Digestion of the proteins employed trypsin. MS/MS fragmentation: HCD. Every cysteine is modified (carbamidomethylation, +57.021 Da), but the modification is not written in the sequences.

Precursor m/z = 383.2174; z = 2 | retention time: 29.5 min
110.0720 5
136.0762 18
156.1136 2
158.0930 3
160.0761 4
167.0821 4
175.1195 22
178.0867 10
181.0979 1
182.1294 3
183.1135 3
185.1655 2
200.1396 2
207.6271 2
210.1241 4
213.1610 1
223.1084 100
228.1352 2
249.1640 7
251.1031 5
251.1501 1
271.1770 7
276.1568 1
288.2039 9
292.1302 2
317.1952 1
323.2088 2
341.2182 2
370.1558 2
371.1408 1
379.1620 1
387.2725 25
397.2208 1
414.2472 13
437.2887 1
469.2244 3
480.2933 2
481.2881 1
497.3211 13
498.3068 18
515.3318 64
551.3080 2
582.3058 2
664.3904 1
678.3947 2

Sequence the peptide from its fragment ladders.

The neutral mass calculated from the precursor m/z 383.2174 and charge 2+ is 764.420 Da.

y series, C-terminal end first, starting from the mass of water plus a proton (19.018):
y1 175.1195: +156.1017 = R
y2 288.2039: +113.0844 = L/I
y3 387.2725: +99.0686 = V
y4 515.3318: +128.0593 = Q
y5 678.3947: +163.0629 = Y
Step from the final y ion to the whole peptide (MH+): 87.03 = S

b ions: N-terminus first, starting mass one proton (1.007):
b2 251.1031: +250.0958 = tentatively S + Y, order unknown
b3 379.1620: +128.0589 = Q
Last b ion to whole peptide (MH+, less water): 368.25 = an open gap

The spectrum is assigned to SYQVIR, calculated mass 764.418 Da. Caveat: nothing in these steps tells L from I.

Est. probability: 0.99
Fragment assignments:
Imm-Y: 136.08
y1-NH3: 158.09
y1: 175.12
internal-VI-CO: 185.17
internal-QV-CO: 200.14
internal-VI: 213.16
a2: 223.11
internal-QV: 228.14
b2: 251.10
y2-NH3: 271.18
y2: 288.20
internal-YQ: 292.13
internal-QVI: 341.22
b3: 379.16
y3: 387.27
y4-H2O: 497.32
y4-NH3: 498.31
y4: 515.33
y5: 678.39